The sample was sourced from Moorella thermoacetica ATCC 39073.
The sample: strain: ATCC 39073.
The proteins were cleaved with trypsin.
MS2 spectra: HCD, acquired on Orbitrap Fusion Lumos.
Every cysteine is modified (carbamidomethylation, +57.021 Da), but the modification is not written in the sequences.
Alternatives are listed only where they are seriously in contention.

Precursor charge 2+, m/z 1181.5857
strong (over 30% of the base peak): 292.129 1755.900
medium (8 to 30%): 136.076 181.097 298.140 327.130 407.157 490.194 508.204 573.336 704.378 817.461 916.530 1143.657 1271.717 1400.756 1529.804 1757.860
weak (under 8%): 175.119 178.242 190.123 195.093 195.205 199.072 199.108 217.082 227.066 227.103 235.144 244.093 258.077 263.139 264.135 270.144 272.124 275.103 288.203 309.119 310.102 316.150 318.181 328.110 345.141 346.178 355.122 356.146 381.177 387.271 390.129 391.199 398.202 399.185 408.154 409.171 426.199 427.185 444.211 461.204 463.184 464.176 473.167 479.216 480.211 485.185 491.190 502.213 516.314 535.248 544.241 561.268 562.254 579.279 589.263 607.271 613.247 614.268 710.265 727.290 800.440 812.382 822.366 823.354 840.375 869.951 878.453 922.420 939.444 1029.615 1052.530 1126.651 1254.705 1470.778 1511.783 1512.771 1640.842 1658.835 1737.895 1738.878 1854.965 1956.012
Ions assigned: y1 = 175.119 | y2 = 288.203 | y3 = 387.271 | y4 = 516.314 | y5 = 573.336 | y6 = 704.378 | y7 = 817.461 | y8 = 916.530 | y9 = 1029.615 | y10 = 1143.657 | y11 = 1271.717 | y12 = 1400.756 | y13 = 1529.804 | y14 = 1658.835 | y15 = 1755.900 | y15 2+ = 878.453 | y16 = 1854.965 | y17 = 1956.012 | b2 = 292.129 | b3 = 407.157 | b4 = 508.204 | b5 = 607.271 | y7-NH3 = 800.440 | y13-H2O = 1511.783 | y13-NH3 = 1512.771 | y14-H2O = 1640.842 | y15-H2O = 1737.895 | y15-NH3 = 1738.878 | b2-NH3 = 275.103 | b3-NH3 = 390.129 | b4-H2O = 490.194 | b5-H2O = 589.263 | a2 = 264.135 | a4 = 480.211 | a5 = 579.279 | internal DT-H2O = 199.072 | internal PE-CO = 199.108 | internal DT = 217.082 | internal PE = 227.103 | internal QD = 244.093 | internal DTV-H2O = 298.140 | internal DTV = 316.150 | internal QDT-H2O = 327.130 | internal QDT = 345.141 | internal PEE = 356.146 | internal QDTV = 444.211 | internal PEEE = 485.185 | internal PEEEQ = 613.247 | internal PEEEQN = 727.290 | imm Y = 136.076
Assignment: YQDTVPEEEQNLVLMGEVLR
Confidence: 0.99
Other contenders: none
Formula: C102H164N26O36S; Mass error: +2.0 ppm; Matched intensity: 76%; Bond coverage: 18 of 19; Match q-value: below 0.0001; Neutral mass: 2361.157 Da; Order not shown by the fragments: Y1-Q2